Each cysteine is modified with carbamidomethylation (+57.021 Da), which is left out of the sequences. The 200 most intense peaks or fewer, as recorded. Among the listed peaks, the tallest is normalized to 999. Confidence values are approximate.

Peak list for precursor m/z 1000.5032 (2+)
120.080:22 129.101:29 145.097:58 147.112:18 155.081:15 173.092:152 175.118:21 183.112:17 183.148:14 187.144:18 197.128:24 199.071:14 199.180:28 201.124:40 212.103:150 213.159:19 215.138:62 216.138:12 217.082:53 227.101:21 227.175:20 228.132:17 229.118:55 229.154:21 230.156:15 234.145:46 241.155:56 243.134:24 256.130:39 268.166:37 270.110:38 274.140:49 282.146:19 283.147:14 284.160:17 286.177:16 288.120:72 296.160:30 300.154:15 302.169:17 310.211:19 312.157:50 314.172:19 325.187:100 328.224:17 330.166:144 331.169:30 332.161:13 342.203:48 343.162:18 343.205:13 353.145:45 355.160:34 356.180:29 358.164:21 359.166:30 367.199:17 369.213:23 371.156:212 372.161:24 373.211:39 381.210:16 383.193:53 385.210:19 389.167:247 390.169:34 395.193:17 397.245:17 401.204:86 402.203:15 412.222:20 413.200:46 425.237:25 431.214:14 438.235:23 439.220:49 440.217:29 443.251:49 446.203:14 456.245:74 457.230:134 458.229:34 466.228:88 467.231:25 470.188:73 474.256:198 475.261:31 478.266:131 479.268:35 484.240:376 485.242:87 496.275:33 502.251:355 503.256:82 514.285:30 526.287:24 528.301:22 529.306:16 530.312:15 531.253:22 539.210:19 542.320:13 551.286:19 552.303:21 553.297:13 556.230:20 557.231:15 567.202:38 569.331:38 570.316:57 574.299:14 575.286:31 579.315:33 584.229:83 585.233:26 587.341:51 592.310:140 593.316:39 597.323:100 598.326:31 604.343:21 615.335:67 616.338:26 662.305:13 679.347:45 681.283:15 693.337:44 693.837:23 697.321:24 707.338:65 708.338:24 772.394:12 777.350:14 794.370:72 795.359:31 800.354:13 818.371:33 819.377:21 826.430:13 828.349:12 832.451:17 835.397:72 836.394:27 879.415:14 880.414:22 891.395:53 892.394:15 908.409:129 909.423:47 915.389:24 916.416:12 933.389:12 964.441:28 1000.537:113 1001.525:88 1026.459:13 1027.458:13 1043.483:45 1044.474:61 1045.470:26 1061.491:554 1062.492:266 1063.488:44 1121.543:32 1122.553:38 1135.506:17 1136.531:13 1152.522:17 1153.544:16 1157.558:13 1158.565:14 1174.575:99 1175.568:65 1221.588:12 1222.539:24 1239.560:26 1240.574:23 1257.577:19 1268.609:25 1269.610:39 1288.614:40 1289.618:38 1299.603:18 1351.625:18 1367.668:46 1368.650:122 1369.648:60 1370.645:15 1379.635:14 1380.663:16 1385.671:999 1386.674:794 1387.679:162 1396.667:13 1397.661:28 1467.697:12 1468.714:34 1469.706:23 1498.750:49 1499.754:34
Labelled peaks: [(1385.671, "y12"), (1386.674, "y12 13C"), (1061.491, "y9"), (484.240, "b5-H2O"), (502.251, "b5"), (1062.492, "y9 13C"), (389.167, "b4"), (371.156, "b4-H2O"), (474.256, "a5"), (1387.679, "y12 13C2"), (173.092, "b2"), (212.103, "int PN"), (330.166, "int TDL"), (592.310, "y5"), (478.266, "y4"), (1368.650, "y12-NH3"), (325.187, "int IPN"), (597.323, "b6-H2O"), (1174.575, "y10"), (485.242, "b5-H2O 13C"), (401.204, "int ATDL"), (584.229, "int PEQDN"), (503.256, "b5 13C"), (470.188, "int PEQD"), (288.120, "int ATD"), (835.397, "y7"), (615.335, "b6"), (707.338, "y6"), (1044.474, "y9-NH3"), (1369.648, "y12-NH3 13C"), (145.097, "a2"), (229.118, "int DL"), (217.082, "int TD"), (587.341, "a6"), (312.157, "int TDL-H2O"), (274.140, "b3"), (443.251, "int TDLI"), (1498.750, "y13"), (342.203, "int DLI"), (234.145, "y2"), (1367.668, "y12-H2O"), (1043.483, "y9-H2O"), (679.347, "int PNLPEQ"), (1063.488, "y9 13C2"), (693.337, "y12 2+"), (201.124, "int DL-CO"), (1288.614, "y11"), (593.316, "y5 13C"), (256.130, "b3-H2O"), (1289.618, "y11 13C"), (270.110, "int ATD-H2O"), (479.268, "y4 13C"), (355.160, "int PEQ"), (1499.754, "y13 13C"), (390.169, "b4 13C"), (818.371, "y7-NH3"), (475.261, "a5 13C"), (598.326, "b6-H2O 13C"), (575.286, "y5-NH3"), (331.169, "int TDL 13C"), (129.101, "y1-H2O"), (964.441, "y8"), (199.180, "int LI-CO"), (836.394, "y7 13C"), (616.338, "b6 13C"), (1045.470, "y9-NH3 13C"), (585.233, "int PEQDN 13C"), (708.338, "y6 13C"), (372.161, "b4-H2O 13C"), (693.837, "y12 2+ 13C"), (531.253, "y9 2+"), (120.080, "immonium F"), (227.101, "int PE"), (819.377, "y7-NH3 13C"), (227.175, "int LI"), (551.286, "int PNLPE"), (147.112, "y1"), (228.132, "int NL"), (381.210, "y3"), (1370.645, "y12-NH3 13C2"), (681.283, "int PEQDNP"), (402.203, "int ATDL 13C"), (155.081, "b2-H2O"), (574.299, "y5-H2O"), (1158.565, "y10-NH3 13C"), (446.203, "int NPFS"), (199.071, "int TD-H2O"), (332.161, "int PFS"), (343.205, "int DLI 13C"), (1157.558, "y10-NH3"), (826.430, "b8")]
Top hit: TATDLIPNLPEQDNPFSK
Chance of being right: 0.99
Molecular formula: C88H138N22O31
Theoretical neutral mass: 1998.9898 Da
Share of listed intensity explained: 72%
Bonds covered: 16 of 17
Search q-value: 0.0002
From protein: Z-ring associated protein G (VC_0567, Q9KUF4)
Location: 80-97
Observed mass: 1998.992 Da
Residues the ladder does not order: T1-A2
Apparently also in the isolation window: ELAAFAQFSSDLDEATKR (2+, m/z 999.99): y1 175.118, b2 243.134, b3 314.172, b4 385.210, y5 604.343, y7 832.451, y10 1121.543, y11 1268.609, y12 1396.667

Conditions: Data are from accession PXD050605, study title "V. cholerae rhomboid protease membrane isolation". Organism of origin: Vibrio cholerae O1 biovar El Tor str. N16961. Sample conditions: strain: N16961; material: membrane fraction; fraction: gel band 10. The enzyme used for digestion was trypsin. The peptides were measured on Orbitrap Fusion Lumos.